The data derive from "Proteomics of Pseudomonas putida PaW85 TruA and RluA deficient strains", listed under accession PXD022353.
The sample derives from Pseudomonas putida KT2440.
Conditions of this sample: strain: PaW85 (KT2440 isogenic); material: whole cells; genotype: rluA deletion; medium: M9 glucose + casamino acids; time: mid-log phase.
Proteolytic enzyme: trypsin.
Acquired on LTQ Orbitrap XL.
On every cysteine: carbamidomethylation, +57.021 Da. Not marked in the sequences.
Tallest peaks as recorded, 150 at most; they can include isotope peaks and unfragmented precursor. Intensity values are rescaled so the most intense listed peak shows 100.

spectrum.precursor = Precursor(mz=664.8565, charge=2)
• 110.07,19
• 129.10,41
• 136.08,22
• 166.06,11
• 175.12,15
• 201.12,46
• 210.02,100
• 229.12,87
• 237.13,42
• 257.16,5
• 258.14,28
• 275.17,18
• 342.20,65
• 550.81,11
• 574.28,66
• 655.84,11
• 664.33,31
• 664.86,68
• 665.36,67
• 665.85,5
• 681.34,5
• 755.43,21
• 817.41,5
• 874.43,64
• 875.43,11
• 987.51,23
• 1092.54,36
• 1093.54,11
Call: DLLLGKDPSDQK (prob. 99%)
Modified residues: none; Calculated mass: 1327.6983 Da; Mass error: +0.1 ppm; Matched intensity: 69%; Bonds covered: 6 of 11; From protein: Enolase (eno, Q88MF9); Observed mass: 1327.698 Da; Residues whose order the peaks leave open: D1-L2, K6-D7, P8-D10, Q11-K12
Identified fragments: 275.17 = y2, 574.28 = y5, 817.41 = y7, 874.43 = y8, 987.51 = y9, 550.81 = y10^2, 229.12 = b2, 342.20 = b3, 755.43 = b7, 129.10 = y1-18, 257.16 = y2-18, 258.14 = y2-17, 201.12 = a2, 655.84 = p-18^2, 664.86 = p^2, 665.36 = p^2+i, 665.85 = p^2+2i, 875.43 = y8+i